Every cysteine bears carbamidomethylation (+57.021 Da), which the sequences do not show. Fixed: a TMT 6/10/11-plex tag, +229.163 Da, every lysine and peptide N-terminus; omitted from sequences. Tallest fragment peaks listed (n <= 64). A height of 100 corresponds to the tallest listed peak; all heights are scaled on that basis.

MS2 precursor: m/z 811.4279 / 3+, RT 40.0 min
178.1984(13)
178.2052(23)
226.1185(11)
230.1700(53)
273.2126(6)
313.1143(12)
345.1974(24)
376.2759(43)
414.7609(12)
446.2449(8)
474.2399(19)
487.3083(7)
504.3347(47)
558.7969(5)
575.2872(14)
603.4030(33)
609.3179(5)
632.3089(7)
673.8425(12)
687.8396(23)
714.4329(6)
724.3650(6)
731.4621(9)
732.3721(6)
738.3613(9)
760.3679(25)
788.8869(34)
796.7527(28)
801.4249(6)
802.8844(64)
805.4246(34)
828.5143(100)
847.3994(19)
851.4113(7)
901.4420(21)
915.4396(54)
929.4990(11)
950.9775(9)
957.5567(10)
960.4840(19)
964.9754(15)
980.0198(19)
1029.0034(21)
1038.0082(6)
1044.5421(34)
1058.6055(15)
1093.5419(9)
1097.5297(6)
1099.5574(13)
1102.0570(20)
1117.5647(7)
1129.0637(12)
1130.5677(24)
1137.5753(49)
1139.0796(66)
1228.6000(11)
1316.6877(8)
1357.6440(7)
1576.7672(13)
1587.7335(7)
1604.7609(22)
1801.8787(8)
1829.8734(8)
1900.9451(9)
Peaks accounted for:
376.2759 → y1 +K
504.3347 → y2 +Q
603.4030 → y3 +V
731.4621 → y4 +Q
828.5143 → y5 +P
414.7609 → y5^2
957.5567 → y6 +E
1058.6055 → y7 +T
1316.6877 → y9 +EE
929.4990 → y14^2
980.0198 → y15^2 +T
1044.5421 → y16^2 +E
345.1974 → b1 +D
474.2399 → b2 +E
575.2872 → b3 +T
632.3089 → b4 +G
760.3679 → b5 +Q
847.3994 → b6 +S
960.4840 → b7 +L
558.7969 → b8^2 +R
687.8396 → b10^2 +EE
738.3613 → b11^2 +T
1604.7609 → b12 +E
802.8844 → b12^2
851.4113 → b13^2 +P
1829.8734 → b14 +Q
915.4396 → b14^2
964.9754 → b15^2 +V
1029.0034 → b16^2 +Q
487.3083 → y2-NH3
714.4329 → y4-NH3
1099.5574 → b8-NH3
1228.6000 → b9-NH3
1357.6440 → b10-NH3
1587.7335 → b12-NH3
446.2449 → a2
732.3721 → a5
1576.7672 → a12
1801.8787 → a14
805.4246 → precursor-H2O^3
226.1185 → int. PQ
230.1700 → cleaved tag
ID: DETGQSLREETEPQVQK
How sure: very high, 99%
Elemental formula: C96[13C]8H172N26[15N]2O38; Theoretical neutral mass: 2431.2596 Da; Matched intensity: 70%; Cleavages seen: 15 of 16; Source protein: tRNA (guanine(6)-N(2))-methyltransferase THUMP3 (Thumpd3, P97770); Location: 212-228; Organism: Mus musculus

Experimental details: The sample originates from Mus musculus. Sample details: run type: fraction series; material: liver; genotype: Hlcs floxed; time: 24 h fasted; tmt mix: eGFP-injected control and iCre-injected Hlcs liver knockout; fraction: 7. Enzyme used for proteolysis: trypsin. For these measurements the instrument was Orbitrap Fusion Lumos and fragmentation was done by HCD.